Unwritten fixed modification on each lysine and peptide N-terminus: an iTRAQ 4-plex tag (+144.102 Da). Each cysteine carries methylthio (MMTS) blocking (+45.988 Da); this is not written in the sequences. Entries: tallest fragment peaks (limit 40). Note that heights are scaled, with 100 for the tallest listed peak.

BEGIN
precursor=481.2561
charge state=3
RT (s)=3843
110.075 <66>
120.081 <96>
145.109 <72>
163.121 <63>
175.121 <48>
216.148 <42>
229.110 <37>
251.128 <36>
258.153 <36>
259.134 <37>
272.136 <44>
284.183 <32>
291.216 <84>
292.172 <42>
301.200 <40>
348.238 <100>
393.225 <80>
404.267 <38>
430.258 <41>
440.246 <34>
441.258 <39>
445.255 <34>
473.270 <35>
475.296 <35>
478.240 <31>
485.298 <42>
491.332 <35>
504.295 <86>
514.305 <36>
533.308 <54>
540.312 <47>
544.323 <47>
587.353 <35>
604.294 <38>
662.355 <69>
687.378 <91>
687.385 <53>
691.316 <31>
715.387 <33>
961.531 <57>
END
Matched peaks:
291.216,y1 +K
348.238,y2 +G
292.172,b1 +F
662.355,b4 +LQE
120.081,immonium F
145.109,whole tag
Top candidate: FLQEEM(+15.99)GVGK 0.65
Observed mass: 1440.746 Da

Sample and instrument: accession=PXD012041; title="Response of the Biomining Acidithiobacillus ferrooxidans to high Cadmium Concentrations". The material is from Acidithiobacillus ferrooxidans ATCC 53993. Recorded for this sample: strain: ATCC 53993; material: cells; itraq mix: control (114), adapted to 100 mM CdSO4 (115), 60 min shock in 75 mM CdSO4 (116). The protein sample was treated with trypsin for digestion. MS/MS acquired on TripleTOF 5600.